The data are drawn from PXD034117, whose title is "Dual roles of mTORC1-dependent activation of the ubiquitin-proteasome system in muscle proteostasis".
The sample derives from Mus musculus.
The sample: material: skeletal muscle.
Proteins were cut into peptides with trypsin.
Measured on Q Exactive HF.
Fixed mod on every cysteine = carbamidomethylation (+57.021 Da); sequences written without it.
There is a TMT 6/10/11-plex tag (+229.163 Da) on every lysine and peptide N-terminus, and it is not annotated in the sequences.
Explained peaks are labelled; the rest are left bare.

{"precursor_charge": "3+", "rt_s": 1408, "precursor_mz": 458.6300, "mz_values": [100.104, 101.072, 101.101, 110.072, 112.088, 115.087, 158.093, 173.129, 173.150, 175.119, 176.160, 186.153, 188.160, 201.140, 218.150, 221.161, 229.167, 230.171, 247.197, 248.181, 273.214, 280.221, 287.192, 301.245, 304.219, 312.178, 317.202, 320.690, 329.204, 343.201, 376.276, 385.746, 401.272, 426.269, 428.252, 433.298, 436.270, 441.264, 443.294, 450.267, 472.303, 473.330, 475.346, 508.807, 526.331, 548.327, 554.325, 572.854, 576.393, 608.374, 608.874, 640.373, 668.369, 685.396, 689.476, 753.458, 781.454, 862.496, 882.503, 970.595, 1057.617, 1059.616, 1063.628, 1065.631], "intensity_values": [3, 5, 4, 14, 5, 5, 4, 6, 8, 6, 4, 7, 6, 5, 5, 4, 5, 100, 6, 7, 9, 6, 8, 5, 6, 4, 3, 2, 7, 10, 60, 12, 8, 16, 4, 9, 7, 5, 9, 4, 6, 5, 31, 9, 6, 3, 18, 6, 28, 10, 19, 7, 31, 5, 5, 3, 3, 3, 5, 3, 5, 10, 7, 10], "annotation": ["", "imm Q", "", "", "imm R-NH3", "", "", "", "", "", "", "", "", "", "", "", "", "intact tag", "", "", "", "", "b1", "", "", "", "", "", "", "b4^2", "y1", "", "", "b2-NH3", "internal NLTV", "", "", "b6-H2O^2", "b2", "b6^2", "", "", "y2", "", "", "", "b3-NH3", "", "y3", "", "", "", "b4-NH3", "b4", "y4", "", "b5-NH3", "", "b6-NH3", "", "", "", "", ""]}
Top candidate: GRQNLTVK
How sure: almost certain
Other candidates: none
Elemental formula: C54[13C]8H110N16[15N]2O16
Calculated mass: 1372.8556 Da
Mass error: +9.1 ppm
Matched intensity: 55%
Backbone bonds with an ion: 6 of 7
Species: Mus musculus
Observed mass: 1372.868 Da
Stretches of unproven order: Q3-N4